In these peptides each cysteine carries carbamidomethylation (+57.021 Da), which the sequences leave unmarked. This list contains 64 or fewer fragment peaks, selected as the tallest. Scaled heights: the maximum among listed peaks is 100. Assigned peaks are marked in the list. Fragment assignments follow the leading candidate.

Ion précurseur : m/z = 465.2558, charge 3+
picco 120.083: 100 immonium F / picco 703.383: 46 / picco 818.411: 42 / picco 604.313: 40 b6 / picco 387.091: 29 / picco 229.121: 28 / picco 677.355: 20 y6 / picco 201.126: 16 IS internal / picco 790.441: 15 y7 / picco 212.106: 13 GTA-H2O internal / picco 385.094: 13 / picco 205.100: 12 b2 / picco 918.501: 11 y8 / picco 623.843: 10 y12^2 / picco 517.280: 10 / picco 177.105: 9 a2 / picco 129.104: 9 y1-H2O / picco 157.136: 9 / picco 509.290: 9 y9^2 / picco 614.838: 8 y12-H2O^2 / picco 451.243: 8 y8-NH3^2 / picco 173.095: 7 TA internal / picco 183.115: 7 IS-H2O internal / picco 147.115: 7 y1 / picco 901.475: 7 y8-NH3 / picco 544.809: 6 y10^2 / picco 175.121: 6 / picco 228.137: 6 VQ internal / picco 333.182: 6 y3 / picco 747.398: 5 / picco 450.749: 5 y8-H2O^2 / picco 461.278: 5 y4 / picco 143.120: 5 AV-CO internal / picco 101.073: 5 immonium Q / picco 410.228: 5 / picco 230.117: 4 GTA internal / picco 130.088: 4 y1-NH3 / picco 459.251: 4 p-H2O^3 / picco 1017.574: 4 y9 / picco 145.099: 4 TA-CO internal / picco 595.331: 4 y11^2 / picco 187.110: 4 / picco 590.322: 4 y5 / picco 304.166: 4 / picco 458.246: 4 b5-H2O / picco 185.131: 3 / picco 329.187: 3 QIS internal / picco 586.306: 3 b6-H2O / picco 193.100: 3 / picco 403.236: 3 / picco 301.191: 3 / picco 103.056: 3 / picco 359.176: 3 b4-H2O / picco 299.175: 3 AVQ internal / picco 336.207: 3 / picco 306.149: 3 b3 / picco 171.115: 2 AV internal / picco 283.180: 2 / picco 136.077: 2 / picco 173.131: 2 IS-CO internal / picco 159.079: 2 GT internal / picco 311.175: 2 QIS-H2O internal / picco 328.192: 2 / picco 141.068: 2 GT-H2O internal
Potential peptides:
- FGTAVQISEKGEK | near certain, 99%
Modifications: none
Monoisotopic mass: 1392.7249 Da
Mass error: +14.8 ppm
Intensity explained: 64%
Cleavages seen: 11 of 12
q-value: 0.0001
Order taken from the database: G11-E12
Likely also present: IDVSNVER (2+), giving 175.121 = y1 | 229.121 = b2 | 304.166 = y2 | 328.192 = b3 | 403.236 = y3 | 517.280 = y4 | 703.383 = y6 | 818.411 = y7

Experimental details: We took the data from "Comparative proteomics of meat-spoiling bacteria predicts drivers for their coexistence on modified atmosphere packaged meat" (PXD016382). The sample: material: bacterial cells; medium: meat simulation medium; time: exponential growth phase. Enzymatic digestion was performed using trypsin. MS instrument: Q Exactive HF-X | fragmentation: HCD.